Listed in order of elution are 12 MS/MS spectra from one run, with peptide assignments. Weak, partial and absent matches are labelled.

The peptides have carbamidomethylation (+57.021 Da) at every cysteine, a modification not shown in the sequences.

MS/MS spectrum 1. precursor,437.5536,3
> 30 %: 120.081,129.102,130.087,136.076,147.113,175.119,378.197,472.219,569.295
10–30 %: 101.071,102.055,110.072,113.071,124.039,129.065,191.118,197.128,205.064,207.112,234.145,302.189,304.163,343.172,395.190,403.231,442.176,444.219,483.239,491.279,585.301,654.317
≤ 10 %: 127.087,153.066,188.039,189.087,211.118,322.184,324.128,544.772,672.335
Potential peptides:
#1 ARDEISM(ox)IGSSK picked at isotope +1 0.99
Calculated monoisotopic mass: 1308.6344 Da | Bond coverage: 8 of 11 | Protein match: Nucleoprotein TPR/MLP1 domain-containing protein (PHATRDRAFT_35556, B7FZR5) | Species: Phaeodactylum tricornutum
Fragment annotation:
102.055 immonium E
129.102 y(1)-H2O
130.087 y(1)-NH3
147.113 y(1)
211.118 b(2)-NH3
234.145 y(2)
343.172 b(3)
378.197 y(4)
444.219 a(4)
472.219 b(4)
491.279 y(5)
585.301 b(5)
654.317 b(6)-H2O
672.335 b(6)

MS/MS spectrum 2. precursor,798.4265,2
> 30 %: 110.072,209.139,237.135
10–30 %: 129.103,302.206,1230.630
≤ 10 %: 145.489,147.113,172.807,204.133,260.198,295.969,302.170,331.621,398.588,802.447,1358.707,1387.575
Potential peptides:
#1 HVKPTTENEIGEIK picked at isotope +1 0.90
Calculated monoisotopic mass: 1593.8362 Da | Bond coverage: 4 of 13 | Protein match: Large ribosomal subunit protein uL24c (rpl24, A0T0J0) | Species: Phaeodactylum tricornutum
Fragment annotation:
110.072 immonium H
129.103 y(1)-H2O
147.113 y(1)
209.139 a(2)
237.135 b(2)
260.198 y(2)
1230.630 y(11)
1358.707 y(12)

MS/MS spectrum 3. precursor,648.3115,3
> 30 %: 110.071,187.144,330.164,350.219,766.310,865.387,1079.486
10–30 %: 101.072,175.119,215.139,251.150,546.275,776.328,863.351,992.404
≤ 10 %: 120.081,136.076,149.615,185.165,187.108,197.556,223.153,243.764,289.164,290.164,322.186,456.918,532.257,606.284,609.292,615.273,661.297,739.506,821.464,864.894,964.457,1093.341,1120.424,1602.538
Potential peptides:
#1 VIHLTQEQESDDSHFR picked at isotope +2 0.99
Calculated monoisotopic mass: 1939.9024 Da | Bond coverage: 10 of 15 | Protein match: Eukaryotic peptide chain release factor subunit 1 (PHATRDRAFT_50796, B7FU01) | Species: Phaeodactylum tricornutum
Fragment annotation:
101.072 immonium Q
110.071 immonium H
120.081 immonium F
175.119 y(1)
185.165 a(2)
223.153 b(4)-H2O^2
322.186 y(2)
350.219 b(3)
546.275 y(4)
661.297 y(5)
776.328 y(6)
821.464 b(7)
863.351 y(7)
864.894 y(14)^2
992.404 y(8)

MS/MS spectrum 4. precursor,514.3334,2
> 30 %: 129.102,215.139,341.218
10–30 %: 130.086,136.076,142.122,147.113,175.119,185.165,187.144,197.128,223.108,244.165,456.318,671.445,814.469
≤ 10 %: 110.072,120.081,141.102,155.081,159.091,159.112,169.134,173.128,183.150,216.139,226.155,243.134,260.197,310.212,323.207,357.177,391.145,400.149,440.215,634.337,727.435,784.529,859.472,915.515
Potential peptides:
#1 ELISKPVIK picked at isotope +1 0.99
Calculated monoisotopic mass: 1025.6485 Da | Bond coverage: 5 of 8 | Protein match: Uncharacterized protein (PHATRDRAFT_42663, B7FP39) | Species: Phaeodactylum tricornutum
Fragment annotation:
129.102 y(1)-H2O
130.086 y(1)-NH3
147.113 y(1)
215.139 a(2)
243.134 b(2)
260.197 y(2)
310.212 internal-PVI
456.318 y(4)
671.445 y(6)
784.529 y(7)

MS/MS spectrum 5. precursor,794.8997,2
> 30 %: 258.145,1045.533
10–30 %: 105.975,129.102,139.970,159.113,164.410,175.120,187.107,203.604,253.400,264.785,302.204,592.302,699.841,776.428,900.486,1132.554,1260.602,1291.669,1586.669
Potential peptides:
#1 SVAAGASPGDLASGVSSR 0.90
Calculated monoisotopic mass: 1587.7853 Da | Bond coverage: 8 of 17 | Protein match: Uncharacterized protein (PHATR_46710, B5Y3J4) | Species: Phaeodactylum tricornutum
Fragment annotation:
159.113 a(2)
175.120 y(1)
187.107 b(2)
258.145 b(3)
592.302 y(6)
776.428 y(8)
1045.533 y(11)
1132.554 y(12)
1260.602 y(14)

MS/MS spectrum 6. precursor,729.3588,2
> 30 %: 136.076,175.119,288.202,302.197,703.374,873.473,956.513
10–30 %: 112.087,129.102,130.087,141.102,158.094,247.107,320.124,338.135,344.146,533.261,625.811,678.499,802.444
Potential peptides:
#1 SSYVM(ox)AVGIEQTR picked at isotope +1 0.99
Calculated monoisotopic mass: 1455.7028 Da | Bond coverage: 5 of 12 | Protein match: G protein beta subunit (PHATRDRAFT_21897, B7G4U5) | Species: Phaeodactylum tricornutum
Fragment annotation:
112.087 immonium R-NH3
136.076 immonium Y
158.094 y(1)-NH3
175.119 y(1)
320.124 b(3)-H2O
338.135 b(3)
703.374 y(6)
802.444 y(7)
873.473 y(8)
956.513 y(9)-CH4SO

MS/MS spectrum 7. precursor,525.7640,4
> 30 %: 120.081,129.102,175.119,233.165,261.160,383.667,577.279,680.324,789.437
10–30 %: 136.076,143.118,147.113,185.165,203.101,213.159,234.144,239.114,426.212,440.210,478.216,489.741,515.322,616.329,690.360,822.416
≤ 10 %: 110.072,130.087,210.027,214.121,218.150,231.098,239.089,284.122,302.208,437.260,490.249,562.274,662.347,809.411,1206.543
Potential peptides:
#1 THFADHGIVIDNVSM(ox)DIAK picked at isotope +1 0.90
Calculated monoisotopic mass: 2098.0153 Da | Bond coverage: 7 of 18 | Protein match: Dihydrolipoyl dehydrogenase (DLDH, B7FVM3) | Species: Phaeodactylum tricornutum
Fragment annotation:
110.072 immonium H
120.081 immonium F
129.102 y(1)-H2O
130.087 y(1)-NH3
147.113 y(1)
218.150 y(2)
239.114 b(2)
383.667 b(7)^2
440.210 b(8)^2
489.741 b(9)^2
616.329 y(6)-CH4SO
680.324 y(6)

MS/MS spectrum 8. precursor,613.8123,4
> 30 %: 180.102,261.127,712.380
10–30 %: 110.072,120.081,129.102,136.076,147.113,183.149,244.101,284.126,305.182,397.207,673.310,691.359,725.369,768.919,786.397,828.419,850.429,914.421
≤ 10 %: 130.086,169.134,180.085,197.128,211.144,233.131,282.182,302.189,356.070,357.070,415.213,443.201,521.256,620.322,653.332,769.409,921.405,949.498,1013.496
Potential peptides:
#1 LKDNSDLPIAAYHVSGEYAM(ox)IK picked at isotope +1 0.60
Fragment annotation:
110.072 immonium H
129.102 y(1)-H2O
130.086 y(1)-NH3
136.076 immonium Y
147.113 y(1)
282.182 internal-PIA
443.201 internal-AAYH
673.310 b(6)
769.409 b(14)^2
786.397 b(7)
850.429 y(8)-CH4SO
914.421 y(8)
949.498 y(9)-CH4SO
1013.496 y(9)

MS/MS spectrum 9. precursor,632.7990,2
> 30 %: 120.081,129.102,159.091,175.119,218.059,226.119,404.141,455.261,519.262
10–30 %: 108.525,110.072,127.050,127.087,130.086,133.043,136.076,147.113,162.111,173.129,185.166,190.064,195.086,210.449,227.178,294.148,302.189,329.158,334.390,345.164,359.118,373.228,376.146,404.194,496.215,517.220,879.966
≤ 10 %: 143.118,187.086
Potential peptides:
#1 CGWLDIPQM(ox)K picked at isotope +1 0.99
Calculated monoisotopic mass: 1262.5788 Da | Bond coverage: 6 of 9 | Protein match: Adenylosuccinate synthetase (PHATRDRAFT_26256, B7FUM7) | Species: Phaeodactylum tricornutum
Fragment annotation:
129.102 y(1)-H2O
130.086 y(1)-NH3
133.043 a(1)
147.113 y(1)
159.091 immonium W
190.064 a(2)
218.059 b(2)
226.119 internal-PQ
294.148 y(2)
376.146 a(3)
404.141 b(3)
404.194 y(3)-H2O
455.261 y(4)-CH4SO
517.220 b(4)
519.262 y(4)

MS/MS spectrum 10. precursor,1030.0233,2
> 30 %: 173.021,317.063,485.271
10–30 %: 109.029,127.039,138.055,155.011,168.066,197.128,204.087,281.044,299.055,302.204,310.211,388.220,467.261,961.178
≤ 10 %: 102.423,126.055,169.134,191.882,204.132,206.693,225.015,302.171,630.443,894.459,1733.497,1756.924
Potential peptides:
#1 GSETPPQFIHLTYTPPSGK picked at isotope +2 0.60
Fragment annotation:
204.132 y(2)
388.220 y(4)
467.261 y(5)-H2O
485.271 y(5)

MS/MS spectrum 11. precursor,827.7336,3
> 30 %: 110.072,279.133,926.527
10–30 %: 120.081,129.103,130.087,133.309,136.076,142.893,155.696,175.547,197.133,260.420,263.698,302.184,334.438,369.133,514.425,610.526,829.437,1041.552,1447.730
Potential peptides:
#1 CAHIGEVQHGWYDPDEVVVLR picked at isotope +2 0.60
Fragment annotation:
110.072 immonium H
136.076 immonium Y
369.133 b(3)
926.527 y(8)
1041.552 y(9)
1447.730 y(12)

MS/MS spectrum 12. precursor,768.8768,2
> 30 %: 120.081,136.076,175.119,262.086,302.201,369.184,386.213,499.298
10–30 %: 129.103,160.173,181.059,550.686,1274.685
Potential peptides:
#1 NM(ox)VTEAFLDIPNR picked at isotope +1 0.40
Fragment annotation:
120.081 immonium F
175.119 y(1)
262.086 b(2)
369.184 y(3)-NH3
386.213 y(3)
499.298 y(4)
1274.685 y(11)

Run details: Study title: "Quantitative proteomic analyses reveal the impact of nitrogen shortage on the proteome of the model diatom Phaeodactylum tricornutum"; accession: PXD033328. Organism of origin: Phaeodactylum tricornutum. Recorded for this sample: strain: Pt1 CCMP2561; material: cells; time: 7 days. Protein digestion was performed with trypsin. Fragmentation by HCD; spectra measured on Q Exactive HF.